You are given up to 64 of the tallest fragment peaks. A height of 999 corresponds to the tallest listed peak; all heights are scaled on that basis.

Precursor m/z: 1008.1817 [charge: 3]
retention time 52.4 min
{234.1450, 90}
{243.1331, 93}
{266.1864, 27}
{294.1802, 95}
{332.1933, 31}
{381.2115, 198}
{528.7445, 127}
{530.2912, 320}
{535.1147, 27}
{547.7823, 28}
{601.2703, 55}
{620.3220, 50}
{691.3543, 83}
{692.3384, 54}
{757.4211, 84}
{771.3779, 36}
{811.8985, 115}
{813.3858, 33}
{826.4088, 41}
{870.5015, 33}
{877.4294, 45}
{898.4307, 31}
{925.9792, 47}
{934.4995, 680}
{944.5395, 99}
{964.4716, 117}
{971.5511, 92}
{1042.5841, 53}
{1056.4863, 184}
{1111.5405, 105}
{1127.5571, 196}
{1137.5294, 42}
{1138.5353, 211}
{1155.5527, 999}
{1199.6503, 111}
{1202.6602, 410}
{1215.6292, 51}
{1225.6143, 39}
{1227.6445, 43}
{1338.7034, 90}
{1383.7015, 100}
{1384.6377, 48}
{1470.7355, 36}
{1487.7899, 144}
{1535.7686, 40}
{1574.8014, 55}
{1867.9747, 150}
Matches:
1. HATQYGLNNGVPPVSPYGQATINLPTANK, 0.90
Molecular formula: C134H208N38O42
Precursor error: -2.5 ppm
Bond coverage: 13 of 28
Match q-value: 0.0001
From protein: COPII coat assembly protein SEC16 (SEC16, P48415)
Position in protein: 773-801
Fragment ions: int. VPP = 294.1802, y3 = 332.1933, int. PPVS = 381.2115, b10++ = 528.7445, y5 = 530.2912, b5 = 601.2703, y7 = 757.4211, b7 = 771.3779, y8 = 870.5015, b17++ = 898.4307, y18-NH3++ = 925.9792, y18++ = 934.4995, y9 = 971.5511, y10 = 1042.5841, b10 = 1056.4863, a11 = 1127.5571, b11-H2O = 1137.5294, b11-NH3 = 1138.5353, b11 = 1155.5527, y14-NH3 = 1470.7355, y14 = 1487.7899, b15 = 1535.7686, y15 = 1574.8014, y18 = 1867.9747

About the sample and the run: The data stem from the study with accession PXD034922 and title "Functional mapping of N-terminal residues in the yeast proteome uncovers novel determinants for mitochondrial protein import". This one is from Saccharomyces cerevisiae. The sample: strain: BY4741; material: cells; genotype: ARD1-protein A tagged; treatment: bait Ard1p (NatA); extract: IgG affinity purification of translating ribosomes (sel-TRAP). Proteins were digested with trypsin. The fragmentation method was HCD, and the measurements were made on Q Exactive.